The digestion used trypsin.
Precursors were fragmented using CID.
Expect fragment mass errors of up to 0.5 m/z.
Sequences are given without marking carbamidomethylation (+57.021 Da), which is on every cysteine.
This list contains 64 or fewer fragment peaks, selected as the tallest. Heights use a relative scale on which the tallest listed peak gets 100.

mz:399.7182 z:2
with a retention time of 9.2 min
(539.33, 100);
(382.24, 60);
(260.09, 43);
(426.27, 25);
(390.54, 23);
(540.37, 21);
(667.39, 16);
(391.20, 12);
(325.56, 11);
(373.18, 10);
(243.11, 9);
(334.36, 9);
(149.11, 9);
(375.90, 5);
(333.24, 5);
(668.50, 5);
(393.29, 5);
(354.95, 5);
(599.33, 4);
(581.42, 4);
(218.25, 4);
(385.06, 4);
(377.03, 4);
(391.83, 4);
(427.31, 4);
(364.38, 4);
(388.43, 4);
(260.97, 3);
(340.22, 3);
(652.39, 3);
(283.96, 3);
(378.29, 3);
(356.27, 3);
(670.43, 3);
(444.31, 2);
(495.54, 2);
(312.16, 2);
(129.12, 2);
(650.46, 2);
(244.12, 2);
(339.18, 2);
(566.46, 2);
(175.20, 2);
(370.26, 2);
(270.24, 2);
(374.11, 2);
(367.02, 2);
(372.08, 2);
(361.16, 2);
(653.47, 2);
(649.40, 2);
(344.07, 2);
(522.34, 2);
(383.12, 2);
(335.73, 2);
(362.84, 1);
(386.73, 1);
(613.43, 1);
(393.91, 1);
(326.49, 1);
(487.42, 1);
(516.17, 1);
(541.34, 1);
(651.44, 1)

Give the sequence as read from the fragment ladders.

The precursor m/z of 399.7182 at charge 2+ translates to a neutral mass of 797.422 Da.

y series, C-terminal residue first, counted from water plus a proton (19.018):
y2 218.25: +199.23 = a gap (could be A + K/Q, in either order)
y4 426.27: +208.02 = a gap (could be A + H, in either order)
y5 539.33: +113.06 = L/I
y6 667.39: +128.06 = K/Q
Last y ion to whole peptide (MH+): 131.04 = M

b ladder as read from the N-terminus, with a proton (1.007) as the base:
b2 260.09: +259.08 = a gap (could be C(+57.02) + V, or K/Q + M, in either order)
b3 373.18: +113.09 = L/I
b4 444.31: +71.13 = A
b5 581.42: +137.11 = H
b6 652.39: +70.97 = A
MH+ less water exceeds the last b ion by 128.03, corresponding to K/Q

The assignment is MQIAHAK, and calculation gives its mass as 797.422 Da. The masses do not tell L from I or K from Q, so that choice is not read from the ladders.

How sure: very strong, 99%
Interpreted peaks: y1-H2O at 129.12; y2 at 218.25; b2-NH3 at 243.11; b2 at 260.09; y6²⁺ at 334.36; b3-NH3 at 356.27; b3 at 373.18; b3 13C at 374.11; prec-H2O²⁺ at 390.54; y4 at 426.27; b4 at 444.31; y5 at 539.33; y5 13C at 540.37; b5 at 581.42; y6-NH3 at 650.46; b6 at 652.39; b6 13C at 653.47; y6 at 667.39; y6 13C at 668.50